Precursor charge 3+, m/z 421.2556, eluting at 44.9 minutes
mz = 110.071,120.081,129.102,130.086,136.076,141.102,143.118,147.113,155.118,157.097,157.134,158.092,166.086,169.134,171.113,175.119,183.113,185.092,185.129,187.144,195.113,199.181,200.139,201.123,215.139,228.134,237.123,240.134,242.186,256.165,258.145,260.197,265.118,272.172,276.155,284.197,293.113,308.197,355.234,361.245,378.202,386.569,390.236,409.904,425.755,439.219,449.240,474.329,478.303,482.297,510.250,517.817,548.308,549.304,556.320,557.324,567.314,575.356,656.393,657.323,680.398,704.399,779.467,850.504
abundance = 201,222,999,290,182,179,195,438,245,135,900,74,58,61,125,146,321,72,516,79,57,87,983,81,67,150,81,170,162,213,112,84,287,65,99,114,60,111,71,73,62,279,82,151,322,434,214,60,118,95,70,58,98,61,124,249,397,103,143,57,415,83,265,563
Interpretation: NLAIAVIKYEK
Estimated confidence: 99%
Theoretical neutral mass: 1260.7442 Da; Error: +0.6 ppm; Bonds covered: 9 of 10; Source protein: Large ribosomal subunit protein bL17 (rplQ, A0A2D3WI95); Protein positions: 23-33; Species: Sulfurospirillum cavolei; Observed mass: 1260.745 Da; Residues whose order the peaks leave open: N1-L2
Assigned peaks:
| m/z | ion |
|---|---|
| 147.11 | y1 |
| 276.16 | y2 |
| 439.22 | y3 |
| 567.31 | y4 |
| 680.40 | y5 |
| 779.47 | y6 |
| 390.24 | y6(2+) |
| 850.50 | y7 |
| 425.76 | y7(2+) |
| 482.30 | y8(2+) |
| 517.82 | y9(2+) |
| 228.13 | b2 |
| 129.10 | y1-H2O |
| 130.09 | y1-NH3 |
| 258.15 | y2-H2O |
| 549.30 | y4-H2O |
| 200.14 | a2 |
| 256.17 | int(AIA) |
| 284.20 | int(IAV) |
| 355.23 | int(AIAV) |
| 136.08 | Imm-Y |

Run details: Species in the dataset: Sulfurospirillum multivorans and Sulfurospirillum cavolei NBRC 109482. The sample: material: cells; extract: crude extract, short SDS gel cleanup. Digestion enzyme: trypsin. Mass spectrometer: Orbitrap Fusion. Fragmentation method: HCD.